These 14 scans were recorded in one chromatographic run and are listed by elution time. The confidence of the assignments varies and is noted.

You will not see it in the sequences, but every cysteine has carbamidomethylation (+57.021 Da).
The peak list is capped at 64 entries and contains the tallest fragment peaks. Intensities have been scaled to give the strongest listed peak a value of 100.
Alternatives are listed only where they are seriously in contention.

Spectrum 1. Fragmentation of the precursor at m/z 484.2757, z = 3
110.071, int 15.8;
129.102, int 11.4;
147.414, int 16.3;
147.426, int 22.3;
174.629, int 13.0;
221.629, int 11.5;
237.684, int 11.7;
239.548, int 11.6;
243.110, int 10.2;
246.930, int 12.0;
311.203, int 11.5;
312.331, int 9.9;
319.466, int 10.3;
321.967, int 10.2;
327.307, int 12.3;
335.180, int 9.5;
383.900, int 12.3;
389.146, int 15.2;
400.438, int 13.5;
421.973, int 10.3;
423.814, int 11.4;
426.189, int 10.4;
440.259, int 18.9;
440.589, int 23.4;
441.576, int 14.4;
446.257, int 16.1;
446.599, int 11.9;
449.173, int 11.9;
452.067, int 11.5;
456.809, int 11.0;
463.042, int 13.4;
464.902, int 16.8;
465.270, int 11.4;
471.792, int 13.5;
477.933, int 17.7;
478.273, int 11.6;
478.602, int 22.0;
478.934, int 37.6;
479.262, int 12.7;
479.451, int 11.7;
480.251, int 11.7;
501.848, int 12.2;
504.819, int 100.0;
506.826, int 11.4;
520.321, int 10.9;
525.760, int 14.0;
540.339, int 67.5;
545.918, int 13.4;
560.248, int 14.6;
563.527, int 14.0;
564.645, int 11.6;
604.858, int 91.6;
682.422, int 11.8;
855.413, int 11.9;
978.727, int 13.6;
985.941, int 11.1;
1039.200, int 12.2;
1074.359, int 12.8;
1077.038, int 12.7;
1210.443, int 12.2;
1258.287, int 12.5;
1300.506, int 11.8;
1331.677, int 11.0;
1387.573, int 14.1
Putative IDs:
- GGQEAPTKPKGRPK (60%)
Measured neutral mass: 1449.805 Da
Ion assignments: 129.102: y(1)-H2O, 243.110: b(3), 440.259: y(4)-NH3, 465.270: y(13)+++, 478.273: precursor-H2O+++, 478.602: precursor-NH3+++, 478.934: precursor-NH3+++ isotope, 504.819: y(9)++, 540.339: y(10)++, 604.858: y(11)++

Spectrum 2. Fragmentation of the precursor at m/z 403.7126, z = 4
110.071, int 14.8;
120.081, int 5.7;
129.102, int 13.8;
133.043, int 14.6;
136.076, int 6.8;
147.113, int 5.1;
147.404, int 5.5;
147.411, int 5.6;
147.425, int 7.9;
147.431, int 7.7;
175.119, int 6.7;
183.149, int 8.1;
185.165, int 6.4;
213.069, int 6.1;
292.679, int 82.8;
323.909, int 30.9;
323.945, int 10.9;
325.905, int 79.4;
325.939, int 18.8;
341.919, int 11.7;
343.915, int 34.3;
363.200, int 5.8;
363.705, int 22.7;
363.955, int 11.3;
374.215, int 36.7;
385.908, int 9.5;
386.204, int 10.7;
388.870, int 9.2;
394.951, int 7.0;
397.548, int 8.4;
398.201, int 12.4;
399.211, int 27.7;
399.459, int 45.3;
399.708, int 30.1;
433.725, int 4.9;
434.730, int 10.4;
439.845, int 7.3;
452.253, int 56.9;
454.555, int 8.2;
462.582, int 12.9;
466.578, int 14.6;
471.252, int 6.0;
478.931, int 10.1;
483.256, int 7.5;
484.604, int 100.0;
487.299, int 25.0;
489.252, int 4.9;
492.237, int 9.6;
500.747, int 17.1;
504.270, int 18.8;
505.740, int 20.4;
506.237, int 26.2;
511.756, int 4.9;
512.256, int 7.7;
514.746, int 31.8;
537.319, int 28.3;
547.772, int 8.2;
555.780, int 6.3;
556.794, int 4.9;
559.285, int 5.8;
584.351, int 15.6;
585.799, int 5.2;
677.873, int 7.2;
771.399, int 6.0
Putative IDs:
- CPGSHPRVHPLAQR (99%)
Matched intensity: 54%
Measured neutral mass: 1610.821 Da
Ion assignments: 110.071: H immonium, 133.043: a(1), 175.119: y(1), 292.679: y(5)++, 363.705: y(13)++++, 363.955: y(13)++++ isotope, 374.215: y(3), 399.211: precursor-H2O++++, 399.459: precursor-NH3++++, 399.708: precursor-NH3++++ isotope, 452.253: y(12)+++, 484.604: y(13)+++, 487.299: y(4), 505.740: b(9)-H2O++, 506.237: b(9)-NH3++, 514.746: b(9)++, 537.319: y(9)++, 584.351: y(5), 677.873: y(12)++

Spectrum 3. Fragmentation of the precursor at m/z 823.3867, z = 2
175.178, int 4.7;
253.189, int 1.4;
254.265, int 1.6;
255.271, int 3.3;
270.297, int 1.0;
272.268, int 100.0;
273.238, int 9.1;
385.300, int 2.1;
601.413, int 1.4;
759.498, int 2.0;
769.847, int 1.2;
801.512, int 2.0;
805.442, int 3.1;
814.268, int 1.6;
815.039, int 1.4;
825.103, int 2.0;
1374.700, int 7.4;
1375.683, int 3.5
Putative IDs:
- LRDSEAEVTEEDPR (60%)
Measured neutral mass: 1644.759 Da
Ion assignments: none made

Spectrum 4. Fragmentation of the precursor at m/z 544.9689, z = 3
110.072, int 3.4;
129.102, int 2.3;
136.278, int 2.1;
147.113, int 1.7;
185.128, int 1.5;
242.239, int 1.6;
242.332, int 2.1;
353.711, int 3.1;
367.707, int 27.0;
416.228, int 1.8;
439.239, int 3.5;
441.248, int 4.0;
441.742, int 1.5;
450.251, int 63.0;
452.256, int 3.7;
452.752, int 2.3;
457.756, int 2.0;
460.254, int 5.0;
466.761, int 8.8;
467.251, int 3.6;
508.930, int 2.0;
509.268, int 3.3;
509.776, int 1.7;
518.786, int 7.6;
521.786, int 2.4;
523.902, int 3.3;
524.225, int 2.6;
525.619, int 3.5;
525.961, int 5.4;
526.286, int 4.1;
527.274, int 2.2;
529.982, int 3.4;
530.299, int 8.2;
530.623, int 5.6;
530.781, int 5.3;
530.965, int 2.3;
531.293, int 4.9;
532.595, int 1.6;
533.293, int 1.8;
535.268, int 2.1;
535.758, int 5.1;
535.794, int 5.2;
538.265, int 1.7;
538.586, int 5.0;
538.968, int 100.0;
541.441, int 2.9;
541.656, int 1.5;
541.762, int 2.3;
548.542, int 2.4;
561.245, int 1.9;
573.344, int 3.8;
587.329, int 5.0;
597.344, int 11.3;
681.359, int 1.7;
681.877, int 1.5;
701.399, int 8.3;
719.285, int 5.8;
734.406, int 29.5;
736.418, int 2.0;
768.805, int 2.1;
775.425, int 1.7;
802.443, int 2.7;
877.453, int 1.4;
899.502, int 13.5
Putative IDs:
- NRNLVHPTQLTSPR (99%)
Matched intensity: 71%
Measured neutral mass: 1631.885 Da
Ion assignments: 110.072: H immonium, 367.707: b(6)++, 416.228: b(7)++, 441.248: y(8)-H2O++, 441.742: y(8)-NH3++, 450.251: y(8)++, 457.756: b(8)-H2O++, 460.254: y(4), 466.761: b(8)++, 509.776: y(9)-H2O++, 518.786: y(9)++, 521.786: b(9)-H2O++, 530.781: b(9)++, 538.968: precursor-H2O+++, 573.344: y(5), 587.329: b(10)++, 597.344: b(5), 681.359: b(12)++, 681.877: y(12)++, 701.399: y(6), 734.406: b(6), 802.443: y(7), 899.502: y(8)

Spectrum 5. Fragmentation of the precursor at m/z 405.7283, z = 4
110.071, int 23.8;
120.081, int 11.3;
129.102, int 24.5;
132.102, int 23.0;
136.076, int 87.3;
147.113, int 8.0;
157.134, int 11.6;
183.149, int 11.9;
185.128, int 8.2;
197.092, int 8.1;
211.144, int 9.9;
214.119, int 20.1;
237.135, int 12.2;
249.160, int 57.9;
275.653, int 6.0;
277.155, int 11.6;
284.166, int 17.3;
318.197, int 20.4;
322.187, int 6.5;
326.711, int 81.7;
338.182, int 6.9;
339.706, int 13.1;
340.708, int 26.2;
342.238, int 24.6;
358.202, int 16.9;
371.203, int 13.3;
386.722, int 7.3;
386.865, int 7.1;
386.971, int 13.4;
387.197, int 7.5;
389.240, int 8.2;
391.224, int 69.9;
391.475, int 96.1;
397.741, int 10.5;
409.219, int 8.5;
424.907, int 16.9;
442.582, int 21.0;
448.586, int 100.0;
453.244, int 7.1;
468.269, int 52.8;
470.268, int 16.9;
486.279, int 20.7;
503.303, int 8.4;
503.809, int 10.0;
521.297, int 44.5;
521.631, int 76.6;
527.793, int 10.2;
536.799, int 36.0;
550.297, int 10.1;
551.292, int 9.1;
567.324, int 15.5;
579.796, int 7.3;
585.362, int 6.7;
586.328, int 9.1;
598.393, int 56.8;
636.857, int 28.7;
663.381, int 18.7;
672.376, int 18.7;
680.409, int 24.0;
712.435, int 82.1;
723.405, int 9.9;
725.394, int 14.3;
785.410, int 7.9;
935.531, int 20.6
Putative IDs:
- YLATVHPISSTKFR (99%)
Matched intensity: 44%
Measured neutral mass: 1618.884 Da
Ion assignments: 110.071: H immonium, 120.081: F immonium, 136.076: Y immonium, 157.134: int LA-CO, 183.149: int PI-CO, 185.128: int LA, 211.144: int PI, 237.135: int VH, 249.160: a(2), 277.155: b(2), 322.187: y(2), 338.182: int TVH, 358.202: y(9)+++, 391.224: y(10)+++, 409.219: int ATVH, 424.907: y(11)+++, 448.586: y(12)+++, 468.269: y(8)++, 486.279: y(13)+++, 527.793: y(9)-H2O++, 536.799: y(9)++, 586.328: y(10)++, 636.857: y(11)++, 672.376: y(12)++, 725.394: y(6), 935.531: y(8)

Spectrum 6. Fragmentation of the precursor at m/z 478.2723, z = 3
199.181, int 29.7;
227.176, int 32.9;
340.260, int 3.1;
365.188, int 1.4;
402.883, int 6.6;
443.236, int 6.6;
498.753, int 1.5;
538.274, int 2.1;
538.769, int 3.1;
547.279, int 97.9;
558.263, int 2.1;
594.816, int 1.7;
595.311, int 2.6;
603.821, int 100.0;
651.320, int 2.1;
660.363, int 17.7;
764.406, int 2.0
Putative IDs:
- LLLPRGPQDGGPGR (90%)
Matched intensity: 99%
Measured neutral mass: 1431.795 Da
Ion assignments: 199.181: a(2), 227.176: b(2), 340.260: b(3), 365.188: y(11)+++, 402.883: y(12)+++, 443.236: y(5), 498.753: y(10)++, 538.274: y(11)-H2O++, 538.769: y(11)-NH3++, 547.279: y(11)++, 558.263: y(6), 594.816: y(12)-H2O++, 595.311: y(12)-NH3++, 603.821: y(12)++, 651.320: int PRGPQD, 660.363: y(13)++

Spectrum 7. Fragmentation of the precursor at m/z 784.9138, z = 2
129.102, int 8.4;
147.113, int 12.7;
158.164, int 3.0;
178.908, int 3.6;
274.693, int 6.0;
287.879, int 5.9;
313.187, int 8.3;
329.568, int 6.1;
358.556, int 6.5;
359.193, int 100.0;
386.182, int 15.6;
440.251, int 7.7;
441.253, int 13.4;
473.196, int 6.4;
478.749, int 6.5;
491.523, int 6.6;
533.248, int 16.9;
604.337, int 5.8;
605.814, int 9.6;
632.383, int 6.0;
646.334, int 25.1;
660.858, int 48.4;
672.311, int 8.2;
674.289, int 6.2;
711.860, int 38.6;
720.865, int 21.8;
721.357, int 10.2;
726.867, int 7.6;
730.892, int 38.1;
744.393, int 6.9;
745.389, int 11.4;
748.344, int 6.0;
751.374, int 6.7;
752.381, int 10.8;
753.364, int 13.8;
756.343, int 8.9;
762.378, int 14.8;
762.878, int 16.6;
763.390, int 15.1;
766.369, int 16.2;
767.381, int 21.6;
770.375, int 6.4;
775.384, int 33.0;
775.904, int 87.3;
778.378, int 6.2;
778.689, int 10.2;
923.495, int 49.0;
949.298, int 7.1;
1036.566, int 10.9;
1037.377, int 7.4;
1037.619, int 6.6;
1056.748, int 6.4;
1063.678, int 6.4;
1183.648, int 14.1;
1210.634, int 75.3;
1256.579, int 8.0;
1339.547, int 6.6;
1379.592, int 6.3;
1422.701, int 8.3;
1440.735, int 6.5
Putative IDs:
- FTHFLPRPVDPDK (99%)
Matched intensity: 54%
Measured neutral mass: 1567.813 Da
Ion assignments: 129.102: y(1)-H2O, 147.113: y(1), 359.193: y(3), 386.182: b(3), 533.248: b(4), 605.814: b(10)++, 646.334: b(5), 660.858: y(11)++, 711.860: b(12)++, 775.904: precursor-H2O++, 923.495: y(8), 1036.566: y(9), 1183.648: y(10), 1210.634: b(10), 1422.701: b(12)

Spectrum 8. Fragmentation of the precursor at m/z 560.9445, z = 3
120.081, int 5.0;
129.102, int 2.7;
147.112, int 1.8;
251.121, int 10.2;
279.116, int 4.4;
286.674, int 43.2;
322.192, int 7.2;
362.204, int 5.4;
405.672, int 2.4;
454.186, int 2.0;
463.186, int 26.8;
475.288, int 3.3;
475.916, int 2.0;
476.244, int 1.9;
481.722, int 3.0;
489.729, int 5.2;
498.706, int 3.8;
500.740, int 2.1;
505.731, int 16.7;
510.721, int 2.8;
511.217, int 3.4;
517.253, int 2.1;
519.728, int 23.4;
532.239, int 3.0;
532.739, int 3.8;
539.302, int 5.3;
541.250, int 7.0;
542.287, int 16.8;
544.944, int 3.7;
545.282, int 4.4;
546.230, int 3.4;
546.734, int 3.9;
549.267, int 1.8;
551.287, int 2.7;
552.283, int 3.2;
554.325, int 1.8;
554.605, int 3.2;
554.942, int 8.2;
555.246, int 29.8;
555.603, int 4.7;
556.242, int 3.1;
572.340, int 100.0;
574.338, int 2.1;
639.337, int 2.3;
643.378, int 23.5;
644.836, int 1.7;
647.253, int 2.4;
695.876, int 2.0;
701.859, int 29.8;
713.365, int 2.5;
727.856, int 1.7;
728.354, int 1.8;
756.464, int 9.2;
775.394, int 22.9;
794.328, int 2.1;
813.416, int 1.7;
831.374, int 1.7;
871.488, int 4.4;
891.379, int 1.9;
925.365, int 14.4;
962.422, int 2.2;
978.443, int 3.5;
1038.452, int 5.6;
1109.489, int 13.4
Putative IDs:
- MFNRCTDLAPLSQK (99%)
Matched intensity: 76%
Measured neutral mass: 1679.812 Da
Ion assignments: 120.081: F immonium, 129.102: y(1)-H2O, 147.112: y(1), 251.121: a(2), 279.116: b(2), 286.674: y(5)++, 322.192: y(6)++, 362.204: y(3), 405.672: b(6)++, 454.186: b(7)-H2O++, 463.186: b(7)++, 475.288: y(4), 510.721: b(8)-H2O++, 511.217: b(8)-NH3++, 519.728: b(8)++, 532.239: b(4)-NH3, 546.734: b(9)-NH3++, 554.325: y(5)-H2O, 554.942: precursor-H2O+++, 555.246: b(9)++, 572.340: y(5), 643.378: y(6), 644.836: y(11)++, 701.859: y(12)++, 756.464: y(7), 775.394: y(13)++, 871.488: y(8), 925.365: b(7), 1038.452: b(8), 1109.489: b(9)

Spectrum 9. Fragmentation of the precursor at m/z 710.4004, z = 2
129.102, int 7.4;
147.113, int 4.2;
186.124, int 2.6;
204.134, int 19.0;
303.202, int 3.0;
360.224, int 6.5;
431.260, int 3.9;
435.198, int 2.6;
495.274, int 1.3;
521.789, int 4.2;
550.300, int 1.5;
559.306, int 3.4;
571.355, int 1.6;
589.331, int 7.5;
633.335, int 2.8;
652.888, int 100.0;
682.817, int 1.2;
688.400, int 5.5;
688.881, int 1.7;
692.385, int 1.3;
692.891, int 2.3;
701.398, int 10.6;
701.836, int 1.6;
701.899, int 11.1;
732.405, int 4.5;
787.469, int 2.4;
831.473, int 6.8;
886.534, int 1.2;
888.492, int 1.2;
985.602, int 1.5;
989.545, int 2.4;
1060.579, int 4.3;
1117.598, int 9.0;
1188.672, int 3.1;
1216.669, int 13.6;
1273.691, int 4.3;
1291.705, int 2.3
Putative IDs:
- DYRVVVVGTAGVGK (99%)
Matched intensity: 96%
Measured neutral mass: 1418.786 Da
Ion assignments: 129.102: y(1)-H2O, 147.113: y(1), 186.124: y(2)-H2O, 204.134: y(2), 303.202: y(3), 360.224: y(4), 431.260: y(5), 435.198: b(3), 495.274: b(9)++, 521.789: b(10)-H2O++, 550.300: b(11)-H2O++, 559.306: b(11)++, 571.355: y(12)++, 589.331: y(7), 633.335: b(5), 652.888: y(13)++, 688.400: y(8), 701.398: precursor-H2O++, 701.899: precursor-H2O++ isotope, 732.405: b(6), 787.469: y(9), 831.473: b(7), 886.534: y(10), 888.492: b(8), 985.602: y(11), 989.545: b(9), 1060.579: b(10), 1117.598: b(11), 1188.672: a(12), 1216.669: b(12), 1273.691: b(13)

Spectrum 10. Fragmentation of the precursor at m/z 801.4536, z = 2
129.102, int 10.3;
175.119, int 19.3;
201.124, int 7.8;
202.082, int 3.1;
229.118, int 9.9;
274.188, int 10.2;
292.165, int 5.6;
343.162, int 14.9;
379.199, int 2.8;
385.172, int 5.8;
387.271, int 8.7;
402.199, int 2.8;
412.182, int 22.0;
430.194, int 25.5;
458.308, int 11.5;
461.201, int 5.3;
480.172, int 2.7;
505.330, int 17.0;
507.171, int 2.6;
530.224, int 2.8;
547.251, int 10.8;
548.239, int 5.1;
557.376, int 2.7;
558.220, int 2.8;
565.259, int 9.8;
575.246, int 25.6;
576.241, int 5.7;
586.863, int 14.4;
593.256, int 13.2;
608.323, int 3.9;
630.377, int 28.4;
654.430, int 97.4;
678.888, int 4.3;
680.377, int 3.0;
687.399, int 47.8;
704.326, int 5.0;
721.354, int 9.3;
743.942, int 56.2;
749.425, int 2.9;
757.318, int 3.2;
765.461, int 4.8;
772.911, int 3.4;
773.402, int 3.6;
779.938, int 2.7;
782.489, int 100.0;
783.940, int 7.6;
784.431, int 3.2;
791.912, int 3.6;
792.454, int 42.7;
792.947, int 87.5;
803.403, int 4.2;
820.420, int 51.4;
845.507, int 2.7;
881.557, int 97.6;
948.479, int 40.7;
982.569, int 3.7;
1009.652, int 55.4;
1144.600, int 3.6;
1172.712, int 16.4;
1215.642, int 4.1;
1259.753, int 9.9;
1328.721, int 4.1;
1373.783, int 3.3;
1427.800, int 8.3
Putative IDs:
- DLNSYKVQPVAIVR (99%)
Matched intensity: 91%
Measured neutral mass: 1600.893 Da
Ion assignments: 175.119: y(1), 201.124: a(2), 202.082: int NS, 229.118: b(2), 274.188: y(2), 292.165: int YK, 343.162: b(3), 379.199: int SYK, 387.271: y(3), 402.199: b(7)-NH3++, 412.182: b(4)-H2O, 430.194: b(4), 458.308: y(4), 505.330: y(9)++, 557.376: y(5), 565.259: a(5), 575.246: b(5)-H2O, 586.863: y(10)++, 593.256: b(5), 608.323: b(11)++, 630.377: y(11)++, 654.430: y(6), 678.888: y(12)-NH3++, 687.399: y(12)++, 704.326: b(6)-NH3, 721.354: b(6), 743.942: y(13)++, 765.461: y(7)-NH3, 782.489: y(7), 792.454: precursor-H2O++, 792.947: precursor-NH3++, 820.420: b(7), 881.557: y(8), 948.479: b(8), 1009.652: y(9), 1144.600: b(10), 1172.712: y(10), 1215.642: b(11), 1259.753: y(11), 1328.721: b(12), 1373.783: y(12), 1427.800: b(13)

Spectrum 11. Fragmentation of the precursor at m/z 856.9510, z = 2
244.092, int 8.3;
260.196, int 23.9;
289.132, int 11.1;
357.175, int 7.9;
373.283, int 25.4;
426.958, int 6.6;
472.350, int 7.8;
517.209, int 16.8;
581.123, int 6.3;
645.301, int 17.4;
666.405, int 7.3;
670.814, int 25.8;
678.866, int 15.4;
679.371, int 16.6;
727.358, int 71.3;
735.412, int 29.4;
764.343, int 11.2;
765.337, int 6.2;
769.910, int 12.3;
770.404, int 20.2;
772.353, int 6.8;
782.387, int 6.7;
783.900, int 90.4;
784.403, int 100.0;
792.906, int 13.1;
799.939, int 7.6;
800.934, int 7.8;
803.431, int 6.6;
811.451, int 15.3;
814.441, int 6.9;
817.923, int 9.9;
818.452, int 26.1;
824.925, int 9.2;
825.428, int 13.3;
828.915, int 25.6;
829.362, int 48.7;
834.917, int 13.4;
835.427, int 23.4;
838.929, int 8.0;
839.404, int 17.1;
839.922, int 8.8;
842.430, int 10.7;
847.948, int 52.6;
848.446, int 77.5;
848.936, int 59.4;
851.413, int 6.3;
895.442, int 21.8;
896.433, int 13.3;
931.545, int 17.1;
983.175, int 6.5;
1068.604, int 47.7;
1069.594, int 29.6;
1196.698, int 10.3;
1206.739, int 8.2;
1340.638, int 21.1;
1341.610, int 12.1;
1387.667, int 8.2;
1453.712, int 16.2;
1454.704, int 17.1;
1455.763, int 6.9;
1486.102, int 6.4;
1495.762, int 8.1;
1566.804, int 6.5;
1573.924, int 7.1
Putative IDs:
- GGELCKHICWVLLK (99%)
Matched intensity: 63%
Measured neutral mass: 1711.887 Da
Ion assignments: 244.092: b(3), 260.196: y(2), 289.132: int CK, 357.175: b(4), 373.283: y(3), 472.350: y(4), 517.209: b(5), 645.301: b(6), 670.814: b(11)++, 678.866: y(10)++, 679.371: y(10)++ isotope, 727.358: b(12)++, 735.412: y(11)++, 764.343: b(7)-H2O, 765.337: b(7)-NH3, 783.900: b(13)++, 784.403: b(13)++ isotope, 799.939: y(12)++, 818.452: y(6), 847.948: precursor-H2O++, 848.446: precursor-NH3++, 895.442: b(8), 931.545: y(7), 1068.604: y(8), 1196.698: y(9), 1340.638: b(11), 1453.712: b(12), 1454.704: b(12) isotope, 1566.804: b(13)

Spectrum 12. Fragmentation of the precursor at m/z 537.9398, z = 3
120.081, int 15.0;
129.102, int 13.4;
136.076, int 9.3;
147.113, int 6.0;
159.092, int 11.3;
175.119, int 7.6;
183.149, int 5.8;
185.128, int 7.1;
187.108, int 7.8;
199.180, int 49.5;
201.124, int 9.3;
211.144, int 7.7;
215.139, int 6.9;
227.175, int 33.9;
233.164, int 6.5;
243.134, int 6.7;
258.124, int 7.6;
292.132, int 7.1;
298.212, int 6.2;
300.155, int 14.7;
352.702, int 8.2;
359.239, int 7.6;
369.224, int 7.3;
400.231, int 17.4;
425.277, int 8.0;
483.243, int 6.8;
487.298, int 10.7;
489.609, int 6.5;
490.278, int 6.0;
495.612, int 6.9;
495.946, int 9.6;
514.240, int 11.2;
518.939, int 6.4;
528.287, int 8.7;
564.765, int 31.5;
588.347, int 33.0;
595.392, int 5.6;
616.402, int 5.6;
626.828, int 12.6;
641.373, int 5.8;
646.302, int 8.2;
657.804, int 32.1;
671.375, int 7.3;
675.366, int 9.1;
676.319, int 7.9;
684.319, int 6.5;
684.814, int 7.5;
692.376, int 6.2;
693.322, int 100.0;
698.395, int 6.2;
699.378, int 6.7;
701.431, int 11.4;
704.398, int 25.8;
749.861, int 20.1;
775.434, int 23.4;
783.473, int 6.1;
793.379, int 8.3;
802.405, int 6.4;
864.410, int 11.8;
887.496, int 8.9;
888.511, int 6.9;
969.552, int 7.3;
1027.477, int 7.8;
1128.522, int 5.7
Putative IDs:
- ILAWTYAFYHNGR (99%)
Matched intensity: 50%
Measured neutral mass: 1610.798 Da
Ion assignments: 120.081: F immonium, 136.076: Y immonium, 159.092: W immonium, 175.119: y(1), 185.128: int LA, 199.180: a(2), 227.175: b(2), 258.124: int AW, 298.212: b(3), 483.243: y(4), 514.240: y(8)++, 564.765: y(9)++, 646.302: y(5), 657.804: y(10)++, 684.319: y(11)-H2O++, 684.814: y(11)-NH3++, 693.322: y(11)++, 749.861: y(12)++, 793.379: y(6), 864.410: y(7), 1027.477: y(8), 1128.522: y(9)

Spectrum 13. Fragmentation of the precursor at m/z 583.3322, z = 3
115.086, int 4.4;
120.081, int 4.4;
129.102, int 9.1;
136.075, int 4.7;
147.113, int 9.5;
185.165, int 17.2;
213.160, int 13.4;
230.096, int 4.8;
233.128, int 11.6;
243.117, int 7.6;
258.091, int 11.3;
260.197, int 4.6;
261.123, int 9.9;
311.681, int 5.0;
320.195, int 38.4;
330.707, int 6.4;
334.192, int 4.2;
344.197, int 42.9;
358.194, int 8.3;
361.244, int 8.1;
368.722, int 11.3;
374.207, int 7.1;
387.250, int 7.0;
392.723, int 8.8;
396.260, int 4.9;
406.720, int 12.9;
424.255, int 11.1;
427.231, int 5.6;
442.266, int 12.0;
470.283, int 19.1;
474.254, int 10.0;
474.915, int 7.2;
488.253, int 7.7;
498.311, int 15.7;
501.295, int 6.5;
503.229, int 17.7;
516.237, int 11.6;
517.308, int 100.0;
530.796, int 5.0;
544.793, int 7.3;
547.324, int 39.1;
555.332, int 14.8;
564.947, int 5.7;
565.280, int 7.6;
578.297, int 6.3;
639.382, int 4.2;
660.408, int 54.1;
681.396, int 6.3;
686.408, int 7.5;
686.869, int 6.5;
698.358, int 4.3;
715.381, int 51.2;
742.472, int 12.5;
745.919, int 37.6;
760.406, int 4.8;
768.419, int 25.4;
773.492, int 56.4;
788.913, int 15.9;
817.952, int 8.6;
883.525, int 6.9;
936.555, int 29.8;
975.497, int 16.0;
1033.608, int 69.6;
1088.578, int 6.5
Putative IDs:
- LVKNEMPYLLWTIK (99%)
Matched intensity: 62%
Measured neutral mass: 1746.975 Da
Ion assignments: 129.102: y(1)-H2O, 136.075: Y immonium, 147.113: y(1), 185.165: a(2), 213.160: b(2), 233.128: int PY-CO, 260.197: y(2), 261.123: int PY, 330.707: y(5)++, 358.194: b(6)++, 361.244: y(3), 374.207: int PYL, 387.250: y(6)++, 406.720: b(7)++, 488.253: b(8)++, 503.229: int KNEM, 517.308: y(8)++, 544.793: b(9)++, 547.324: y(4), 660.408: y(5), 698.358: b(6)-NH3, 715.381: b(6), 768.419: y(12)++, 773.492: y(6), 817.952: y(13)++, 936.555: y(7), 975.497: b(8), 1033.608: y(8), 1088.578: b(9)

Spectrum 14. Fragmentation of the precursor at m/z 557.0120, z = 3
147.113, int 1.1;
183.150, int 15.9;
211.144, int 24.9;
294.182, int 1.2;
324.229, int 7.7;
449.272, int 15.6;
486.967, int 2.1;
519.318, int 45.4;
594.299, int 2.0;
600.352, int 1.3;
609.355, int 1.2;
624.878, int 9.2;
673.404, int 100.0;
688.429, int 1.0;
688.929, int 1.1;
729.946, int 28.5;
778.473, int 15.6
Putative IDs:
- LPLPPAIQRYILFK (90%)
Matched intensity: 98%
Measured neutral mass: 1668.014 Da
Ion assignments: 147.113: y(1), 183.150: a(2), 211.144: b(2), 294.182: y(2), 324.229: b(3), 449.272: y(11)+++, 486.967: y(12)+++, 519.318: y(13)+++, 624.878: y(10)++, 673.404: y(11)++, 688.429: b(12)++, 688.929: b(12)++ isotope, 729.946: y(12)++, 778.473: y(13)++

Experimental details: The sample: run type: standard. The spectra were recorded with HCD fragmentation. Origin: chemical peptide synthesis.